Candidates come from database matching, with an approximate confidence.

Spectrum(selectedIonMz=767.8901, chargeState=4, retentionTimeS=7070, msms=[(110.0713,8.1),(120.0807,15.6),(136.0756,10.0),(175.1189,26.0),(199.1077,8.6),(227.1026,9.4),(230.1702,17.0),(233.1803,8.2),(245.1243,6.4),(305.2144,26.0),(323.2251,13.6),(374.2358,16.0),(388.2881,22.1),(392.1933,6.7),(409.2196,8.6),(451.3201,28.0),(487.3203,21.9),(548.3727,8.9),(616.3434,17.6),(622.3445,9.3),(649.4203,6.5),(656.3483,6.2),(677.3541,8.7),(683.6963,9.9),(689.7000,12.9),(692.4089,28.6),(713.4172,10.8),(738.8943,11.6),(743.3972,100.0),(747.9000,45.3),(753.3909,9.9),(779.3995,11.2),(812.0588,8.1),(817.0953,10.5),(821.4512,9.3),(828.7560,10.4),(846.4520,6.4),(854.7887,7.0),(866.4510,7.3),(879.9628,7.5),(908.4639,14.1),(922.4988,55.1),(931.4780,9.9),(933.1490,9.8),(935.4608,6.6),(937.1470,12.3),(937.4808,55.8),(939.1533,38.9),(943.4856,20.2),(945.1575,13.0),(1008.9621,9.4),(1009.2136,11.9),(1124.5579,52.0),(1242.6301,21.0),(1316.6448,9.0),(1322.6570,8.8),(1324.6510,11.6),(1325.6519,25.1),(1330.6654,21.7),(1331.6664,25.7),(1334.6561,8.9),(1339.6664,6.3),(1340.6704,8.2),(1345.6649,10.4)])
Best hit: (tmtpro)-S(ph)LPELDRDK(tmtpro)SDSDTEGLLFSR [near certain, 99%]
Matched intensity: 49%
Cleavages seen: 13 of 20
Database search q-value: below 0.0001
Protein match: Band 4.1-like protein 1 (EPB41L1, Q9H4G0)
Precursor neutral mass: 3067.531 Da
Fragment matches: 120.0807: F immonium; 175.1189: y1; 199.1077: internal PE-28; 227.1026: internal PE; 245.1243: y2-17; 305.2144: whole tag; 392.1933: y3-17; 409.2196: y3; 487.3203: b2-98; 677.3541: y15^3; 692.4089: y6; 713.4172: b4-98; 743.3972: p-98^4; 753.3909: y17^3; 812.0588: b16^3; 821.4512: y7; 828.7560: y19^3; 866.4510: y20^3; 879.9628: y13^2; 922.4988: y8; 937.4808: y14^2; 1124.5579: y10; 1242.6301: y19^2; 1330.6654: b18^2

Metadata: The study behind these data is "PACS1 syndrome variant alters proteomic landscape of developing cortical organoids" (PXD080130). The sample is from Homo sapiens. Recorded for this sample: material: cortical organoids. The protein sample was treated with trypsin for digestion. Instrument used: Orbitrap Fusion Lumos. Fragmentation used: HCD.